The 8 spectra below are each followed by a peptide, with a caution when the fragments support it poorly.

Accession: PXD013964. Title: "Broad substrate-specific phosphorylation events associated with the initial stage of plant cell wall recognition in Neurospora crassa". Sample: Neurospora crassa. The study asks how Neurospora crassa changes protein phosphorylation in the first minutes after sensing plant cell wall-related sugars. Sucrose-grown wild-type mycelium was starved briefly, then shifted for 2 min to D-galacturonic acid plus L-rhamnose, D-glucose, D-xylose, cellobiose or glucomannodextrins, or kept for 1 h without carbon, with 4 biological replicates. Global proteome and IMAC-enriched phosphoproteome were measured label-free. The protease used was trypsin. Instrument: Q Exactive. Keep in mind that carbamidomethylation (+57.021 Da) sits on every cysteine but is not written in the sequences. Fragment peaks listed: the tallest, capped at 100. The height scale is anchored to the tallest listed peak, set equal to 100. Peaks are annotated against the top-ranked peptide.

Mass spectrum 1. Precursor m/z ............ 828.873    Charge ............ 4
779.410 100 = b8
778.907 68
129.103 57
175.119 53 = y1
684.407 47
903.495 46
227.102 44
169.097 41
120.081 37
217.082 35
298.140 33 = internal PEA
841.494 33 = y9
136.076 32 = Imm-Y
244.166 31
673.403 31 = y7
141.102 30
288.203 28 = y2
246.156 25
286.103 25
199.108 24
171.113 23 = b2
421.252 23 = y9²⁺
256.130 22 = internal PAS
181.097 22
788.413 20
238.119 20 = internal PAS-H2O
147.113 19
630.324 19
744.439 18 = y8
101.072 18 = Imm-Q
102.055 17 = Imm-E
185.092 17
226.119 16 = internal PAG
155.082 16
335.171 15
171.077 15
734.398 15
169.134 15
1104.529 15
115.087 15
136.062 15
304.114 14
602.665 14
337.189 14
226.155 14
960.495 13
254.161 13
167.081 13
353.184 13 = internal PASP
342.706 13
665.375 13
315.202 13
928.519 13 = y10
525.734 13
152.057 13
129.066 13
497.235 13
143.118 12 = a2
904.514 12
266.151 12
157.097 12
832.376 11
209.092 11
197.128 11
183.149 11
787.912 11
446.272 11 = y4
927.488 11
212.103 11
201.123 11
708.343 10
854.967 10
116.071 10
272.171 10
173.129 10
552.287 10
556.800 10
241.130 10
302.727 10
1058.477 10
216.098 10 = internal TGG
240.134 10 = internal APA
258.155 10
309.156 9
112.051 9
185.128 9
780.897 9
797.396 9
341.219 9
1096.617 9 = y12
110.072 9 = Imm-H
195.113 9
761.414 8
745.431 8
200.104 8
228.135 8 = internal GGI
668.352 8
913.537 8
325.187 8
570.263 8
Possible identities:
1. GLELHATGGS(ph)AS(ph)QEQYEPEAPASPAGGISALR at M+1	0.30
2. GLELHAT(ph)GGSAS(ph)QEQYEPEAPASPAGGISALR at M+1	0.20
3. GLELHAT(ph)GGS(ph)ASQEQYEPEAPASPAGGISALR at M+1	0.15
4. GLELHATGGS(ph)ASQEQY(ph)EPEAPASPAGGISALR at M+1	0.10
Measured neutral mass: 3311.463 Da (M+1 peak)

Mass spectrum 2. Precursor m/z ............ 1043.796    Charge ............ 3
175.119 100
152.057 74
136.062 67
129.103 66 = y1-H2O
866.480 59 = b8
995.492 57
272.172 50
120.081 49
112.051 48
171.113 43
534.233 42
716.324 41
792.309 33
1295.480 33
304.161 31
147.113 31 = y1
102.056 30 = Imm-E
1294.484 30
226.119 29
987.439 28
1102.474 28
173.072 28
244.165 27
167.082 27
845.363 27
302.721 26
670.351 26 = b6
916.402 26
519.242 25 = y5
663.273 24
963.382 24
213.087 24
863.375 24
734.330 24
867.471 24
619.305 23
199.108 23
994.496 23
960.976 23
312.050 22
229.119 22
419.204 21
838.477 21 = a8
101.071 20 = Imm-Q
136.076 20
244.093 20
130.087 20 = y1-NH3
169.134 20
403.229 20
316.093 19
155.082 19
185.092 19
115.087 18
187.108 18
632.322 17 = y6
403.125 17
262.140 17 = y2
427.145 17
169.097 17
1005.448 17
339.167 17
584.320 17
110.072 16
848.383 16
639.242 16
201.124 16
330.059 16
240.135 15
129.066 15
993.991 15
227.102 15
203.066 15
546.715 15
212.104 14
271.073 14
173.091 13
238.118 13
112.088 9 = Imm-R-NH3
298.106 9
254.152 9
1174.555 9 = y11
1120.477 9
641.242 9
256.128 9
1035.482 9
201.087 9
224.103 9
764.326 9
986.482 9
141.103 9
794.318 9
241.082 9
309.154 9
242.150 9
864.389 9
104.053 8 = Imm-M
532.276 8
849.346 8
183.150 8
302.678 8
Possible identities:
1. SSERPLPVPSATESSMMS(ph)PTQSELGAEDK at M+1	0.30
2. SSERPLPVPS(ph)ATESSMMSPTQSELGAEDK at M+1	0.20
3. SSERPLPVPSAT(ph)ESSMMSPTQSELGAEDK at M+1	0.10
4. SSERPLPVPSATESS(ph)MMSPTQSELGAEDK at M+1	0.05
Measured neutral mass: 3128.366 Da (M+1 peak)

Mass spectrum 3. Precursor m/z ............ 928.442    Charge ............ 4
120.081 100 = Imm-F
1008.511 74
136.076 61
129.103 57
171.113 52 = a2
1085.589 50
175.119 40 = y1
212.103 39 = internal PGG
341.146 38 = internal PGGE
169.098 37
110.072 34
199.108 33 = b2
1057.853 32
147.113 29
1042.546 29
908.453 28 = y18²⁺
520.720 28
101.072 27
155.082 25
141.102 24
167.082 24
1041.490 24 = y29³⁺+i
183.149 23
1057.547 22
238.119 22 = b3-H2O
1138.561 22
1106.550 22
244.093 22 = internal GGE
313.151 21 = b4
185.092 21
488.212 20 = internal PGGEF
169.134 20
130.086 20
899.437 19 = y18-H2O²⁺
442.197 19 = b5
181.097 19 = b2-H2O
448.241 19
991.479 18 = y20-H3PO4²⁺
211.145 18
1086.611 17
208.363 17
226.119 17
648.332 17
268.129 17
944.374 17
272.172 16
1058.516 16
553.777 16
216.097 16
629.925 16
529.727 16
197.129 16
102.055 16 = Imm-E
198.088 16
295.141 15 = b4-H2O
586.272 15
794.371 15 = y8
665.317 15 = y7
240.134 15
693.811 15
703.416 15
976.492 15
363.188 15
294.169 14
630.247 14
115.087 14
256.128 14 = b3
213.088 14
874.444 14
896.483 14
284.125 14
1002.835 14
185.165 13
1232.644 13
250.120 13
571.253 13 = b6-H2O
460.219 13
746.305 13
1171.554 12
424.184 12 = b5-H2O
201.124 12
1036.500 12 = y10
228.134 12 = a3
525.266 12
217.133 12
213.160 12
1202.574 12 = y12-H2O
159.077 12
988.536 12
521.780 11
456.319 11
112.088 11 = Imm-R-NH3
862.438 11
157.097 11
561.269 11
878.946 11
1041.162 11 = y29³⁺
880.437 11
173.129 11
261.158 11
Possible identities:
1. TPGGEFPFACTRPVLPS(ph)PPSASRPSLEEGTSSGTR at M+1	0.50
2. TPGGEFPFACTRPVLPSPPSASRPS(ph)LEEGTSSGTR at M+1	0.25
3. TPGGEFPFACTRPVLPSPPS(ph)ASRPSLEEGTSSGTR at M+1	0.10
4. TPGGEFPFACTRPVLPSPPSAS(ph)RPSLEEGTSSGTR at M+1	0.05
Protein match: AAA family ATPase (NCU02420, V5IKK6)
Location: 169-203
Measured neutral mass: 3709.739 Da (M+1 peak)

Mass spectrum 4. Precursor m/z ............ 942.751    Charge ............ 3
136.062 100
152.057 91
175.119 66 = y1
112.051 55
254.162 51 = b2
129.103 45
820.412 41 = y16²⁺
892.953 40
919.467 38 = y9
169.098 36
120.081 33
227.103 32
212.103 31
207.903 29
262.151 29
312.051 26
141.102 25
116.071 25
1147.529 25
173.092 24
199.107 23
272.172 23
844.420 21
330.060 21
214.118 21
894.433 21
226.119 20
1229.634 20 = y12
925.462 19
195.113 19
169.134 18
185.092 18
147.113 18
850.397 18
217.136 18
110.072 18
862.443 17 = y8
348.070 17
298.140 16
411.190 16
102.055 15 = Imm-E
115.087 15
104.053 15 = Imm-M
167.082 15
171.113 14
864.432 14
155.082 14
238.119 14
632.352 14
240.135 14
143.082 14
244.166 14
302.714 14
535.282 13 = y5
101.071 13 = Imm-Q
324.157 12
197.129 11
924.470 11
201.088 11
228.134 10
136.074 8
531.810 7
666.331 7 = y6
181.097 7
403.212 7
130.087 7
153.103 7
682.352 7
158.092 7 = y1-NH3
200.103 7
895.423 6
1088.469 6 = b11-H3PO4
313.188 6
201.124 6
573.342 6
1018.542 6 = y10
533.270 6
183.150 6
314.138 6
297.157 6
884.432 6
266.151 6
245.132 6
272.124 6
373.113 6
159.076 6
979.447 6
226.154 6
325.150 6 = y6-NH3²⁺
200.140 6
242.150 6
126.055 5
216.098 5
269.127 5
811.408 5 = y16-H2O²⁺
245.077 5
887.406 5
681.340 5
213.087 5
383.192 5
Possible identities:
1. RPSGGS(ph)M(ox)MGQTPPESPNVGPVMGTTTR at M+1	0.25
2. RPSGGSM(ox)MGQT(ph)PPESPNVGPVMGTTTR at M+1	0.25
3. RPS(ph)GGSMM(ox)GQTPPESPNVGPVMGTTTR at M+1	0.15
4. RPS(ph)GGSM(ox)MGQTPPESPNVGPVMGTTTR at M+1	0.15
Protein match: CSI2 protein (NCU04160, Q1K7K2)
Location: 271-297
Measured neutral mass: 2825.231 Da (M+1 peak)

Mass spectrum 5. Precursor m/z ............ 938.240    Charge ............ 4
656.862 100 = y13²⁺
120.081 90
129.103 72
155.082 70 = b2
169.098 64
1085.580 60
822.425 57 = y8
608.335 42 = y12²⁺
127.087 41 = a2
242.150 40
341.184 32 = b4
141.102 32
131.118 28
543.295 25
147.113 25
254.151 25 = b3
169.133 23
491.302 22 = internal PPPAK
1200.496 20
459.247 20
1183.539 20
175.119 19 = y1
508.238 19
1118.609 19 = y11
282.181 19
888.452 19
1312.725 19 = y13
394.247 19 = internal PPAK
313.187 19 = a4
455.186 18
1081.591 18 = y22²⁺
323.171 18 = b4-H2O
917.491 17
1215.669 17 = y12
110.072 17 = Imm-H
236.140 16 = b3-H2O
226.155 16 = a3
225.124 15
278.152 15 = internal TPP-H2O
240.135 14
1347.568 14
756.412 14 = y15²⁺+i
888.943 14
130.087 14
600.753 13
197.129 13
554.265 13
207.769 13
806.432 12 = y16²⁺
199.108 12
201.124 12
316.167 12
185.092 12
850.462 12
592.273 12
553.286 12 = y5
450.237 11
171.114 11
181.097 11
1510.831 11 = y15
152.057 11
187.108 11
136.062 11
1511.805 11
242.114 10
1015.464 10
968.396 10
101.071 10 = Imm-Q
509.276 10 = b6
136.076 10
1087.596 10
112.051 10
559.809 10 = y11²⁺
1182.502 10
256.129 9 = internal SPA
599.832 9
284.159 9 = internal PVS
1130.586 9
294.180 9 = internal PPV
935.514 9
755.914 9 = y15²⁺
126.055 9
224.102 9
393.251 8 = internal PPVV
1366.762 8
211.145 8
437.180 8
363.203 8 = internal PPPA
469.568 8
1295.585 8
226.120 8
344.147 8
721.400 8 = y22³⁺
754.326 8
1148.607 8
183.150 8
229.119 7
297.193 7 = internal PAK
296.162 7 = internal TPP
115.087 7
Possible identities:
1. GPVSPAPS(ph)IQQQSKTPPVVASTPTPPPAKPTAPSHGR at M+2	0.45
2. GPVSPAPSIQQQSKT(ph)PPVVASTPTPPPAKPTAPSHGR at M+2	0.25
3. GPVSPAPSIQQQS(ph)KTPPVVASTPTPPPAKPTAPSHGR at M+2	0.10
Measured neutral mass: 3748.931 Da (M+2 peak)

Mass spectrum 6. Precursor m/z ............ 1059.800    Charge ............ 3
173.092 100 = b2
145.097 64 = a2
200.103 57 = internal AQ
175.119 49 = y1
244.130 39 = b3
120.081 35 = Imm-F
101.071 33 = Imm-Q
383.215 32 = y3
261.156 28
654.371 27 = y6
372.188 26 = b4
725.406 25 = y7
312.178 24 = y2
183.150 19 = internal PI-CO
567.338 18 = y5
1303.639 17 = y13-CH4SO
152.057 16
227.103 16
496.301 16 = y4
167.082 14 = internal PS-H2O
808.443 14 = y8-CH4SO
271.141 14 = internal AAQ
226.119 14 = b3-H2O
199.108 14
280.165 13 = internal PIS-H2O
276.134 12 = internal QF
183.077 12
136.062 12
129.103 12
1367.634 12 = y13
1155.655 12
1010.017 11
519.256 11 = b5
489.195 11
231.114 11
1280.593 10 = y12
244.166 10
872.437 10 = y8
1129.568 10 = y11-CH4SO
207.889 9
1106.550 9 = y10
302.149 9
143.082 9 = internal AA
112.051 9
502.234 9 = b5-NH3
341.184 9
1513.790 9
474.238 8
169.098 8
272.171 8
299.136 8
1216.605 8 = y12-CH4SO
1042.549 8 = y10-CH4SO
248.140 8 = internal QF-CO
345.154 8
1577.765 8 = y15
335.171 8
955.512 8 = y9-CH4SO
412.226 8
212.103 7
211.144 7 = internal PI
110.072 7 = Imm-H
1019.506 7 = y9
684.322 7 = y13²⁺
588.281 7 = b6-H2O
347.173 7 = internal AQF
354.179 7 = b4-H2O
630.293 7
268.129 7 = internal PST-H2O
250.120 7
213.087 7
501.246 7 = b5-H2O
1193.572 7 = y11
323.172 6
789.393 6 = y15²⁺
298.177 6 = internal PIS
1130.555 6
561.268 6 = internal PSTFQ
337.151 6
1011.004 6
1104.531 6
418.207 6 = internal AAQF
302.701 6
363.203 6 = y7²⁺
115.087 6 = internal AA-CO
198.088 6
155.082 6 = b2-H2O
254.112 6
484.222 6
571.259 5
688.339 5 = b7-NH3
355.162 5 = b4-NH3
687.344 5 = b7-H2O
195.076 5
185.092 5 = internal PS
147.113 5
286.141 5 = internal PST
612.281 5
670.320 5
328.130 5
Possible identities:
1. TAAQFSVS(ph)PSTFQS(ph)PISSSSFM(ox)ASALAHR at M+1	0.55
2. TAAQFSVSPS(ph)TFQS(ph)PISSSSFM(ox)ASALAHR at M+1	0.15
3. TAAQFSVS(ph)PS(ph)TFQSPISSSSFM(ox)ASALAHR at M+1	0.10
4. TAAQFSVSPST(ph)FQS(ph)PISSSSFM(ox)ASALAHR at M+1	0.05
Protein match: 2-oxoglutarate reductase (NCU01439, Q7RWH3)
Location: 15-43
Measured neutral mass: 3176.378 Da (M+1 peak)

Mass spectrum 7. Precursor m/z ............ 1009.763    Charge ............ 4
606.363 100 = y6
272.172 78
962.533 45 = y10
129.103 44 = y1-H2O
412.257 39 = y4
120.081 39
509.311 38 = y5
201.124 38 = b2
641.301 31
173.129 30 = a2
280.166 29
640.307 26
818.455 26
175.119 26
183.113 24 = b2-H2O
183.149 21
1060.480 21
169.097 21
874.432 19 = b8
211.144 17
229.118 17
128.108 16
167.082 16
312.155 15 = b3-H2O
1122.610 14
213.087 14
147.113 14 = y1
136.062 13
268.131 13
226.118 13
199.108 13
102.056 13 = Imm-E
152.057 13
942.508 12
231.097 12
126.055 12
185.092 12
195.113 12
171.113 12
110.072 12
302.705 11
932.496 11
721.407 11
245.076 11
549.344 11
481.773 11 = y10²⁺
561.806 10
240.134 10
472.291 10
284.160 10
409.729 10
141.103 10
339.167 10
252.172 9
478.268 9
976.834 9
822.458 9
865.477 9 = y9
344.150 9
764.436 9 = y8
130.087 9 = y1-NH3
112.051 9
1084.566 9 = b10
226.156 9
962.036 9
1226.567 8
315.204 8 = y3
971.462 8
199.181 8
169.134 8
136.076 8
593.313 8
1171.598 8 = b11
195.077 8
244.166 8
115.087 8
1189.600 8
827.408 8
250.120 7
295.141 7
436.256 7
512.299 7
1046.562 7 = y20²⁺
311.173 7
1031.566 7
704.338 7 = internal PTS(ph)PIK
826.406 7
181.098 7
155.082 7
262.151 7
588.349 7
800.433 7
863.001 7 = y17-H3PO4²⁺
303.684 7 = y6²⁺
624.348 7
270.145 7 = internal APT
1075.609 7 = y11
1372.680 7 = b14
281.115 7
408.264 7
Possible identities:
1. VTETESARPISSGGVEDEVAPTS(ph)PIKLEIPTSAPPPPAK at M+1	0.85
Modifications: phosphorylation on S23
Protein match: ADF-H domain-containing protein (NCU00432, U9W3H7)
Location: 324-362
Measured neutral mass: 4035.023 Da (M+1 peak)
Stretches of unproven order: V1-T2, E3-R8, P9-I10, S12-G14, V15-V19, A20-E28, S32-A33, P37-A38

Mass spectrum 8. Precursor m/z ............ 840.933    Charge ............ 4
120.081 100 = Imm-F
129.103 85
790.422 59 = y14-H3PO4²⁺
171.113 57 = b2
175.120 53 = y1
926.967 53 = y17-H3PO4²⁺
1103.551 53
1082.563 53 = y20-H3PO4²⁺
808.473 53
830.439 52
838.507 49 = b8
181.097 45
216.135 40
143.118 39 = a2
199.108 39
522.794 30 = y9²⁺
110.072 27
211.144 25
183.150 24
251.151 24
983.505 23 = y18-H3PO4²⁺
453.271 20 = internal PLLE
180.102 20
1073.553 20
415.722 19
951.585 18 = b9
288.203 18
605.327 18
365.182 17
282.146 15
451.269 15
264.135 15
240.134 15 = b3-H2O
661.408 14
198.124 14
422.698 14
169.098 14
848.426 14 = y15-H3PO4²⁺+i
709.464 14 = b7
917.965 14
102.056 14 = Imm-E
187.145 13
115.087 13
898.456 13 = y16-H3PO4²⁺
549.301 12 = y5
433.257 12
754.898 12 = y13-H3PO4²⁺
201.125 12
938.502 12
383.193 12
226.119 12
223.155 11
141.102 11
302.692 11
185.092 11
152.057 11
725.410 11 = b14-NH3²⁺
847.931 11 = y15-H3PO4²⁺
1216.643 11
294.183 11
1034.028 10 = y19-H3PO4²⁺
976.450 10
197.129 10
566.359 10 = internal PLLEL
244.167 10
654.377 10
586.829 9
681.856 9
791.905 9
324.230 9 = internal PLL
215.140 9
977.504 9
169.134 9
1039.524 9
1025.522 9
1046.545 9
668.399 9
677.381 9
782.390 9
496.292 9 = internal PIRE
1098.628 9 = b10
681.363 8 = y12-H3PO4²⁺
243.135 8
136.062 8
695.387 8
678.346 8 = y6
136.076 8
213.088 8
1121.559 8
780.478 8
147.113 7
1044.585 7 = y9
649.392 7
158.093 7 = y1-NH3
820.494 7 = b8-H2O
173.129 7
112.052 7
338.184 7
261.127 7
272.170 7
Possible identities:
1. GLSKPLLELM(ox)PTLGTDAFT(ph)FSPIRESTVSR at M+1	0.50
2. GLSKPLLELM(ox)PTLGTDAFTFS(ph)PIRESTVSR at M+1	0.50
Protein match: Thiamine thiazole synthase (NCU06110, Q1K6I4)
Location: 35-64
Measured neutral mass: 3359.703 Da (M+1 peak)